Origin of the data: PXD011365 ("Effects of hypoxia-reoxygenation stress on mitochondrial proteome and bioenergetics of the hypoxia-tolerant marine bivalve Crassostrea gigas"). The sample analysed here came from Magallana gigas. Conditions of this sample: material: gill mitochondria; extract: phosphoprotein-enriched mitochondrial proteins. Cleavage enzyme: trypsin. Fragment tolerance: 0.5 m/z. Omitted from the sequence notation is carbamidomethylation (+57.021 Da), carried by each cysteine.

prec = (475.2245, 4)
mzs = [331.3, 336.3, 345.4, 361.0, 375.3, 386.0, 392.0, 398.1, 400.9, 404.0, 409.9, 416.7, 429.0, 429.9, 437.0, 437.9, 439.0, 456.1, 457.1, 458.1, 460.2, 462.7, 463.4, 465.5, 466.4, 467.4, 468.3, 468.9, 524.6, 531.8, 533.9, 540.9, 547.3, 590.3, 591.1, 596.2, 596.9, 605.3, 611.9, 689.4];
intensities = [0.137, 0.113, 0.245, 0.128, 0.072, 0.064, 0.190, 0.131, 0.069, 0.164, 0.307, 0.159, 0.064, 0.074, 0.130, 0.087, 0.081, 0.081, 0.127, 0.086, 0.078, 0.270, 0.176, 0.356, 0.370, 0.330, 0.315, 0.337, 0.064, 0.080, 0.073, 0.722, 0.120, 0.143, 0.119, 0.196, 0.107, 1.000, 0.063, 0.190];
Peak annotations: 540.9 is y_10++, 605.3 is y_11++, 456.1 is y_13+++, 331.3 is b_3+, 590.3 is b_6+, 689.4 is b_7+, 345.4 is b_7++, 409.9 is b_8++, 533.9 is b_10++, 531.8 is y_10-H2O++
Proposed peptide: TKTDSGVEFTTTGSHSDK (0.90)
Chemical formula: C78H124N22O33
Matched intensity: 39%
Observed mass: 1896.869 Da